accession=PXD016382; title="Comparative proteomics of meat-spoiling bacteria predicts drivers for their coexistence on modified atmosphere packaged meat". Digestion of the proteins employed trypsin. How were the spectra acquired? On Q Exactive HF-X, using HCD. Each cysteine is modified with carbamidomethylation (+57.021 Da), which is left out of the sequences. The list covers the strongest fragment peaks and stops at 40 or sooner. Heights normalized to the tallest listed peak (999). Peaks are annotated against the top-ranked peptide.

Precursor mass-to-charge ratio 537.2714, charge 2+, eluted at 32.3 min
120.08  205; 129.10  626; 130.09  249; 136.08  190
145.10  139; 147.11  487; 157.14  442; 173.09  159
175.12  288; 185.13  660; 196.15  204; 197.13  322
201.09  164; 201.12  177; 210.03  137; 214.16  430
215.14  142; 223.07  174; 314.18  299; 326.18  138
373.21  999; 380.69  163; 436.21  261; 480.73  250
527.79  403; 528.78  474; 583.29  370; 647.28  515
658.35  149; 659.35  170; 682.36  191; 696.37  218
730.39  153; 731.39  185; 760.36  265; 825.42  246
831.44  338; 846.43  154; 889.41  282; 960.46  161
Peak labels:
| m/z | ion |
|---|---|
| 175.12 | y1 +R |
| 647.28 | y5 |
| 760.36 | y6 +L |
| 380.69 | y6^2 |
| 889.41 | y7 +E |
| 480.73 | y8^2 +A |
| 185.13 | b2 +IA |
| 314.18 | b3 +E |
| 583.29 | y5-CH4SO |
| 696.37 | y6-CH4SO |
| 825.42 | y7-CH4SO |
| 436.21 | y7-H2O^2 |
| 157.14 | a2 |
Suggested sequence: IAELGMM(ox)HR
P(correct): 55%
Not ruled out: IAELGM(ox)MHR, 40%
Neutral mass: 1072.528 Da